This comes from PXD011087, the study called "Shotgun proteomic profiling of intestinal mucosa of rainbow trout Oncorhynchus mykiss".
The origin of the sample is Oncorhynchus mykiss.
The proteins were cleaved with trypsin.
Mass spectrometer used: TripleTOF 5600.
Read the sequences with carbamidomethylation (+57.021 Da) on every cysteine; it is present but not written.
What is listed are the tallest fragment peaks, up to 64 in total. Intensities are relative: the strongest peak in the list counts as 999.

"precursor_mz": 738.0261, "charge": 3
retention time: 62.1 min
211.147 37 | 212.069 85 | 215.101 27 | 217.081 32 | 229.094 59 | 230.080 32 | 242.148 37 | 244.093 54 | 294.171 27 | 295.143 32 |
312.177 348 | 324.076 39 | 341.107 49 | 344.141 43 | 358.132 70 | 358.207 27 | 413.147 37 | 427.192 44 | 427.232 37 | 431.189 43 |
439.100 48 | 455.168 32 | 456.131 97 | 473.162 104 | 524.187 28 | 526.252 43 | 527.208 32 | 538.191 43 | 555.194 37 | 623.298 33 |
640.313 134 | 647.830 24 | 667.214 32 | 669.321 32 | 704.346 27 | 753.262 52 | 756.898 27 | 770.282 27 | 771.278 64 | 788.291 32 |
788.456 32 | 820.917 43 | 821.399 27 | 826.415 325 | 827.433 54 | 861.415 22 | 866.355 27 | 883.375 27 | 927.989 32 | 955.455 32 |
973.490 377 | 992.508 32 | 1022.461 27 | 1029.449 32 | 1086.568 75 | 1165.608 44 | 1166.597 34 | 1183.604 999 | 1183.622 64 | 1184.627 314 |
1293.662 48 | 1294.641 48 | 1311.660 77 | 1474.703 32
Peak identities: 312.177 -> y2, 640.313 -> y5, 826.415 -> y7, 973.490 -> y8, 1086.568 -> y9, 1183.622 -> y10, 1311.660 -> y11, 820.917 -> y14 2+, 927.989 -> y16 2+, 992.508 -> y17 2+, 229.094 -> b2, 358.132 -> b3, 473.162 -> b4, 788.291 -> b7, 1029.449 -> b9, 623.298 -> y5-NH3, 1165.608 -> y10-H2O, 1166.597 -> y10-NH3, 1293.662 -> y11-H2O, 1294.641 -> y11-NH3, 647.830 -> y11-NH3 2+, 212.069 -> b2-NH3, 341.107 -> b3-NH3, 456.131 -> b4-NH3, 555.194 -> b5-NH3, 770.282 -> b7-H2O, 771.278 -> b7-NH3, 883.375 -> b8-H2O, 215.101 -> int DV, 217.081 -> int ES, 242.148 -> int IQ, 244.093 -> int NE
Call: NNEDVESIQPLFSVNVDHR
Assignment confidence: 99%
Close rivals: none close
Formula: C94H146N28O34 | Theoretical neutral mass: 2211.0556 Da | Precursor mass error: +0.4 ppm | Intensity explained: 52% | Bonds covered: 12 of 18 | Neutral mass: 2211.056 Da | Stretches of unproven order: E6-S7, S13-V14, N15-D17, H18-R19